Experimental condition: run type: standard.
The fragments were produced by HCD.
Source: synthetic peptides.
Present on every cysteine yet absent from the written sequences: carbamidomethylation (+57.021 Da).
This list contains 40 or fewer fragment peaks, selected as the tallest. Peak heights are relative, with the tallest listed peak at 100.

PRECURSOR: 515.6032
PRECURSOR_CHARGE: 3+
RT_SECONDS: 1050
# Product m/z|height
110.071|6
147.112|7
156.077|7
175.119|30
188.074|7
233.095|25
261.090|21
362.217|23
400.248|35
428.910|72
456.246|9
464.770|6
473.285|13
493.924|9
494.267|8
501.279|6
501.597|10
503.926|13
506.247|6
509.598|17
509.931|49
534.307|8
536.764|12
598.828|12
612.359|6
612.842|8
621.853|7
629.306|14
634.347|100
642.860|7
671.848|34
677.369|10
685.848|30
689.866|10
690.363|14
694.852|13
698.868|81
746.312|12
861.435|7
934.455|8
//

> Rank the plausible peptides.
MEAEREAVRQGIR
Estimated probability: 99%

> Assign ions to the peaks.
y1 (175.119) | a2 (233.095) | b2 (261.090) | y7 2+ (400.248) | y11 3+ (428.910) | y8 2+ (464.770) | y4 (473.285) | p-H2O 3+ (509.598) | p-NH3 3+ (509.931) | y9-NH3 2+ (534.307) | b9 2+ (536.764) | y10-NH3 2+ (598.828) | y5-NH3 (612.359) | b11 2+ (629.306) | y11-NH3 2+ (634.347) | y11 2+ (642.860) | b12 2+ (685.848) | y12-NH3 2+ (698.868) | b6 (746.312)